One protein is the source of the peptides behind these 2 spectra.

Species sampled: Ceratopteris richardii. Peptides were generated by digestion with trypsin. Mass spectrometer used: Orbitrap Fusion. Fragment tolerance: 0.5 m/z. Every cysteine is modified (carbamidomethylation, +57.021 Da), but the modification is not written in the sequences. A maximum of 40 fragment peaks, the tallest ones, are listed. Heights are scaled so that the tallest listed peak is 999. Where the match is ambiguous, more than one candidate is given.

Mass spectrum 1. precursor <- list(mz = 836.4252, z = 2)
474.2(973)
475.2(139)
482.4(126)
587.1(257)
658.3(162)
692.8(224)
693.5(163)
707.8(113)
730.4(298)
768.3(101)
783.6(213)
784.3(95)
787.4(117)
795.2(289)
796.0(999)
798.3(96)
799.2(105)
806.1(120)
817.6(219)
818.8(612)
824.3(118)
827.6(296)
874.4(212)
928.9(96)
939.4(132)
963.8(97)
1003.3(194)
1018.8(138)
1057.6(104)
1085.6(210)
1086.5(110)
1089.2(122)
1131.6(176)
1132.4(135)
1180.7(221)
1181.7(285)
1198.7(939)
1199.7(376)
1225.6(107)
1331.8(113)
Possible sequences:
1. IVQSLQESEALPDDK (confident)
Annotation: 474.2 (y4), 587.1 (y5), 658.3 (y6), 787.4 (y7), 874.4 (y8), 1003.3 (y9), 1131.6 (y10), 1331.8 (y12), 730.4 (y13++), 798.3 (b7), 1085.6 (b10), 1198.7 (b11), 1180.7 (b11-H2O), 1181.7 (b11-NH3), 827.6 (parent-H2O++), 475.2 (y4 isotope), 1086.5 (b10 isotope), 1132.4 (y10 isotope), 1199.7 (b11 isotope)

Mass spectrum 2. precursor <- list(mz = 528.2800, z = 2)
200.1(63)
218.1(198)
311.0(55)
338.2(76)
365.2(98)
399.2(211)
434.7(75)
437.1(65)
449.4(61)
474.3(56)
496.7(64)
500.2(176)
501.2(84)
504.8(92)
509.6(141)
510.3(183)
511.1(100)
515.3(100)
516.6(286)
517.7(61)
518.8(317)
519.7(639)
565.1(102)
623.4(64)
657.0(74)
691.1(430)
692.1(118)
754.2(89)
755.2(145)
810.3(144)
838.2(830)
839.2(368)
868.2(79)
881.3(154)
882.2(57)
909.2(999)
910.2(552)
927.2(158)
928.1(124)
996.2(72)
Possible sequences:
1. RLEEYFAK (probable)
Annotation: 218.1 (y2), 365.2 (y3), 657.0 (y5), 399.2 (b3), 691.1 (b5), 838.2 (b6), 909.2 (b7), 200.1 (y2-H2O), 500.2 (a4), 810.3 (a6), 881.3 (y7-H2O or a7), 518.8 (parent-H2O++), 692.1 (b5 isotope), 839.2 (b6 isotope), 910.2 (b7 isotope)

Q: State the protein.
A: transaldolase (KP509_29G020100, A0A8T2R5A9).

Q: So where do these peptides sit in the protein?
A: IVQSLQESEALPDDK (318-332), RLEEYFAK (387-394).

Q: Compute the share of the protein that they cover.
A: covered=23; length=401 residues; coverage=6%